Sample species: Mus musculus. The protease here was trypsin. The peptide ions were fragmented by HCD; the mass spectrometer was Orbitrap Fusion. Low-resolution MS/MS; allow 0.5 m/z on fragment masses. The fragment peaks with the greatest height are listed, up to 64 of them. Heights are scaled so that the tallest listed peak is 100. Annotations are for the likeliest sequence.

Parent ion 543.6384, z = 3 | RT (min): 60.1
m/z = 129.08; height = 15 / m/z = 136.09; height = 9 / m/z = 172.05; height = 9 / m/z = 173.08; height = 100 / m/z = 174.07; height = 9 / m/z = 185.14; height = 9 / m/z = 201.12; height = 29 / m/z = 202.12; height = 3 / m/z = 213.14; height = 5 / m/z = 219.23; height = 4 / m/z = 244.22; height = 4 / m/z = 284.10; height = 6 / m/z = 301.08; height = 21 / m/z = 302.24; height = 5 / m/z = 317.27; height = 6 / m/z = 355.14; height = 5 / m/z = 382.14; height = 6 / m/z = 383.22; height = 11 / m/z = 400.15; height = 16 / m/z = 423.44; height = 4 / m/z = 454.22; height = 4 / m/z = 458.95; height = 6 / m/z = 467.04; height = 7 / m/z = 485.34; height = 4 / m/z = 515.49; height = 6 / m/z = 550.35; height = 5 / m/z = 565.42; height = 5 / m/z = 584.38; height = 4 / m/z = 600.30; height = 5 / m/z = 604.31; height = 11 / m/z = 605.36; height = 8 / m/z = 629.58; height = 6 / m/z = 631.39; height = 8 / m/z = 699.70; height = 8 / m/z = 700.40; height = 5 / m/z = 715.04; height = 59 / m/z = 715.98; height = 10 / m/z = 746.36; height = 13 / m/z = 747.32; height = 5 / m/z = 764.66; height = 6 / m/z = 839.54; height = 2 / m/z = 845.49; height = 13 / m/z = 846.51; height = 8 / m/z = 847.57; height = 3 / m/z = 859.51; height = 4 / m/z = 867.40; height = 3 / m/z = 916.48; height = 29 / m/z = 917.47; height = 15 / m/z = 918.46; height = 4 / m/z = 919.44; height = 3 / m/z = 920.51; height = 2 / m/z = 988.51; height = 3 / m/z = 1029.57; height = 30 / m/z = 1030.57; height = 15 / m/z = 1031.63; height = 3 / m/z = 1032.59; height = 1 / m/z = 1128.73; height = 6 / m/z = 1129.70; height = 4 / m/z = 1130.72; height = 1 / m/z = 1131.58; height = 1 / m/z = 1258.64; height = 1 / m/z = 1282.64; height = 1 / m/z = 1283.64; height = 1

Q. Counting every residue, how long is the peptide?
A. It contains 15 residues.

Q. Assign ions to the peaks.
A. 129.08 y1-H2O; 173.08 a2; 201.12 b2; 317.27 y3; 355.14 b4-NH3; 423.44 y7++; 458.95 y8++; 515.49 y9++; 600.30 b6; 629.58 y11++; 631.39 y5; 715.04 y13++; 746.36 y6; 747.32 y6 13C; 764.66 y14++; 845.49 y7; 846.51 y7 13C; 916.48 y8; 917.47 y8 13C; 1029.57 y9; 1030.57 y9 13C; 1128.73 y10; 1129.70 y10 13C

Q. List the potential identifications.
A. TVGNEVIAVDWKGLK
Assignment confidence: confident, 99%